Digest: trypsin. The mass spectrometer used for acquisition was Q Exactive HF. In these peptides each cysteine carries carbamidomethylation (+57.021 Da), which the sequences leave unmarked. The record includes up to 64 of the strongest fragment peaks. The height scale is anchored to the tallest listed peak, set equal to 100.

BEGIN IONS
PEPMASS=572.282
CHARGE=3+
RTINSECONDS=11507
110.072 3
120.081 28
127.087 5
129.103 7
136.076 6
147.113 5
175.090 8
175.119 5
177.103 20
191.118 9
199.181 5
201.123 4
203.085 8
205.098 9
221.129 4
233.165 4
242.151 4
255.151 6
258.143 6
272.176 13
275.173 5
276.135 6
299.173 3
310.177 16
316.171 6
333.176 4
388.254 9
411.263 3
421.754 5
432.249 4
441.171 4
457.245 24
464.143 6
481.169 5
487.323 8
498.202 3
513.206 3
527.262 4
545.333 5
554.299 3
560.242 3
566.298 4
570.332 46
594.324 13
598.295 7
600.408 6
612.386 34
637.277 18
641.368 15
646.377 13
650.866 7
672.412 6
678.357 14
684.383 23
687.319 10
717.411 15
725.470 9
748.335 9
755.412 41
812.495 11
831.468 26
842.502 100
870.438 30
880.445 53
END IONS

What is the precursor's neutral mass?
The value is 1713.824 Da, the product of (m/z − 1.00728) and 3.

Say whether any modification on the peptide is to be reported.
No, none to report.

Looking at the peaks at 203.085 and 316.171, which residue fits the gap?
The observed gap, 113.086, agrees with the residue mass of leucine or isoleucine (L/I), 113.084.

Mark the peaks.
147.113 y1 +K; 310.177 y2 +Y; 457.245 y3 +F; 570.332 y4 +L; 755.412 y6 +AN; 870.438 y7 +D; 598.295 y10²⁺ +PNN; 203.085 b2 +AM; 316.171 b3 +L; 129.103 y1-H2O; 175.090 a2; 299.173 int(ANL); 120.081 imm F; 136.076 imm Y

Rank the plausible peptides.
AMLFGPNNDANLFYK, high
Probable second peptide in the scan: GFAFVTFDDHDSVDKIVIQK/4 at m/z 571.05, with 205.098 b2; 275.173 y2; 276.135 b3; 388.254 y3; 487.323 y4; 600.408 y5